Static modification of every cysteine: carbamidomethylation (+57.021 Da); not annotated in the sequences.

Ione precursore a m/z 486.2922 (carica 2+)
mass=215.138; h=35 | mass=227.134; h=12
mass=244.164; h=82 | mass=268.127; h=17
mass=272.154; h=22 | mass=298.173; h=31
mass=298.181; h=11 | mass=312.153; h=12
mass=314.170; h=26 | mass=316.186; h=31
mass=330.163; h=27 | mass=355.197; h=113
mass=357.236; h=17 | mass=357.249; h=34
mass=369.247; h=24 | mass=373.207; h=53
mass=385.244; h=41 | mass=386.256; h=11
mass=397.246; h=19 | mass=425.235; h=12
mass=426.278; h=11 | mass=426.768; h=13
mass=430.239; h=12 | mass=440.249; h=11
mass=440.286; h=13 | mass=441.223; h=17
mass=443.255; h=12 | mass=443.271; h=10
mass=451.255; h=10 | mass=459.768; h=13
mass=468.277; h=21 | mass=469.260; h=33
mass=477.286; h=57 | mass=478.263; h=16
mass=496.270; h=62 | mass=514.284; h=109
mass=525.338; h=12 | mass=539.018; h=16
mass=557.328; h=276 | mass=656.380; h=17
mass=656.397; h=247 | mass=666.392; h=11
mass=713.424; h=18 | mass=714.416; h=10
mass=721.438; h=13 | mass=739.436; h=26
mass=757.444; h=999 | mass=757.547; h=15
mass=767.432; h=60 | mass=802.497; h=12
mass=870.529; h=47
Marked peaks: y7 757.444 | y5 557.328 | y6 656.397 | y3-H2O 355.197 | y2 244.164 | prec-H2O^2 477.286 | y3 373.207 | y8 870.529 | int(ITVA) 385.244 | b2 215.138 | y4-NH3 469.260 | b3 316.186 | b3-H2O 298.173 | int(ALE) 314.170 | y7-H2O 739.436 | b5-H2O 468.277 | b4-H2O 397.246
Candidate: TITVALEPK (confidence 0.70); alternatively TLTVALEPK (confidence 0.25)

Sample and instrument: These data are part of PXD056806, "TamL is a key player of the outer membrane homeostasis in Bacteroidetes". The sample originates from Flavobacterium johnsoniae. The sample: medium: CYE medium. Cleaved with trypsin. The mass spectrometer was timsTOF Pro.